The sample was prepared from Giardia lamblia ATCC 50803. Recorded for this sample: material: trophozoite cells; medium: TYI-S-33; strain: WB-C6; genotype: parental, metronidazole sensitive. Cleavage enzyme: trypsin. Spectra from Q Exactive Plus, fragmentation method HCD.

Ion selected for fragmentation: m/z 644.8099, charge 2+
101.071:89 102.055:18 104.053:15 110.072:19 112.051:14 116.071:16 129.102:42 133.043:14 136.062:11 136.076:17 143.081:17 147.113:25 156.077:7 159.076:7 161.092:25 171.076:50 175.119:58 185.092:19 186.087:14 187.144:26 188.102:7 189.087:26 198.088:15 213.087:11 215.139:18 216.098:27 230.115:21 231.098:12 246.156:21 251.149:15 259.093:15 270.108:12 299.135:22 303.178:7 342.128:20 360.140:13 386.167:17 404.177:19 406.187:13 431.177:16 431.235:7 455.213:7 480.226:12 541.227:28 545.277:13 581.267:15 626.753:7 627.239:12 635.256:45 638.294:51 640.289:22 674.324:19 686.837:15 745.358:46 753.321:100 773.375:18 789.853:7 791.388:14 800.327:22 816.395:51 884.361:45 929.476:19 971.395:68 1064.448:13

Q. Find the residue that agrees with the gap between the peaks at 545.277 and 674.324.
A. The gap is 129.047, which matches glutamate (E), residue mass 129.043.

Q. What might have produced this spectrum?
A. EETLAAENQQR (prob. 0.99)

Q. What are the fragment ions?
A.
| m/z | ion |
|---|---|
| 175.12 | y1 |
| 303.18 | y2 |
| 431.24 | y3 |
| 545.28 | y4 |
| 674.32 | y5 |
| 745.36 | y6 |
| 816.40 | y7 |
| 929.48 | y8 |
| 259.09 | b2 |
| 360.14 | b3 |
| 342.13 | b3-H2O |
| 455.21 | b4-H2O |
| 102.06 | a1 |
| 231.10 | a2 |
| 386.17 | int. AAEN |
| 101.07 | imm(Q) |